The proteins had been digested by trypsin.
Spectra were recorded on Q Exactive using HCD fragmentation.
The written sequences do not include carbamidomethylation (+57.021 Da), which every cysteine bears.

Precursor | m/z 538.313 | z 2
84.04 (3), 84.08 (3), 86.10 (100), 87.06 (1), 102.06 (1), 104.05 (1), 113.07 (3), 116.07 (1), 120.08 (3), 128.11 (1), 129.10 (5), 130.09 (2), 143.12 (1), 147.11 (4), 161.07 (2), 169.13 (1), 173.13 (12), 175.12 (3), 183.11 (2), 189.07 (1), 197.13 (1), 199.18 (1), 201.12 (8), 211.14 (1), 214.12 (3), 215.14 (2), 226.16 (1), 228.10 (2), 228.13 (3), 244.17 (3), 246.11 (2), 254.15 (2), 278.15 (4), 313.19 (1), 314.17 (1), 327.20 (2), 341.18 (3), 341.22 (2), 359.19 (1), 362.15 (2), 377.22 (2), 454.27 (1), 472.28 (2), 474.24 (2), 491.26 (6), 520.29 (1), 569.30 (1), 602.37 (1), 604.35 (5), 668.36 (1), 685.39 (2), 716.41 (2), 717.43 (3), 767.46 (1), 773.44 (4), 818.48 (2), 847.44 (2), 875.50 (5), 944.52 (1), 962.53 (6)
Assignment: ISGTLLNVMK - near certain, 99%
Chemical formula: C47H86N12O14S; Calculated monoisotopic mass: 1074.6107 Da; Explained intensity: 80%; Backbone bonds with an ion: 9 of 9; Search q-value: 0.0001; Stretches of unproven order: none
Peak labels: 147.11 y1 +K | 278.15 y2 +M | 377.22 y3 +V | 491.26 y4 +N | 604.35 y5 +L | 717.43 y6 +L | 818.48 y7 +T | 875.50 y8 +G | 962.53 y9 +S | 201.12 b2 +IS | 359.19 b4 +GT | 472.28 b5 +L | 129.10 y1-H2O | 130.09 y1-NH3 | 474.24 y4-NH3 | 944.52 y9-H2O | 183.11 b2-H2O | 341.18 b4-H2O | 454.27 b5-H2O | 173.13 a2 | 197.13 internal TL-H2O | 214.12 internal NV | 215.14 internal TL | 228.10 internal SGT-H2O | 228.13 internal LN | 246.11 internal SGT | 327.20 internal LNV | 341.22 internal LLN | 84.08 K-NH3 immonium | 86.10 L/I immonium | 87.06 N immonium | 104.05 M immonium